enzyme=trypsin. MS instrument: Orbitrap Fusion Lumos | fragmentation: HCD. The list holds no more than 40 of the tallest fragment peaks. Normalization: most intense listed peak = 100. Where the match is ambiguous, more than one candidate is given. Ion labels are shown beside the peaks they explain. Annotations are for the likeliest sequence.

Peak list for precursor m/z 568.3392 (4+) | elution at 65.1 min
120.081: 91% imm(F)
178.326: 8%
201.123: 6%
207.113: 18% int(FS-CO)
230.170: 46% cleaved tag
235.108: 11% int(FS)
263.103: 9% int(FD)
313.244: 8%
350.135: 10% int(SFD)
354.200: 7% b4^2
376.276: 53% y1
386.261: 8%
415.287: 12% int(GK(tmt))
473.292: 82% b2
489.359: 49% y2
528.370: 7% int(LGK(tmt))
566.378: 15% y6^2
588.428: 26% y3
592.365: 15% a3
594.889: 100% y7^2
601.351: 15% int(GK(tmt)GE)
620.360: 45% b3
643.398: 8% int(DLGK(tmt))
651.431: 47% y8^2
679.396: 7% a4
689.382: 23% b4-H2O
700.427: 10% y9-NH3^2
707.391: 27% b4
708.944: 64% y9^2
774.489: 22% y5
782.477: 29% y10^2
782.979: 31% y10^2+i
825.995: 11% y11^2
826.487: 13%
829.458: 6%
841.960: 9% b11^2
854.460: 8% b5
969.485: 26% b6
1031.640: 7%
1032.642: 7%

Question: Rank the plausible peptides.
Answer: DK(tmt)FSFDLGK(tmt)GEVIK(tmt) (99%)

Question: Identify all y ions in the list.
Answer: y1, y2, y3, y5, y6, y7, y8, y9, y10 and y11.

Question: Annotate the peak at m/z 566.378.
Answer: Peak m/z 566.378 -> y6^2: the last 6 residues (KGEVIK), charge 2+.

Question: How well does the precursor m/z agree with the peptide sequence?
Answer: The calculated m/z comes out at 568.3395, for an error of -0.6 ppm.

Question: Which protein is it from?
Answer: Peptidyl-prolyl cis-trans isomerase FKBP4 (FKBP4, Q02790), residues 75 to 88.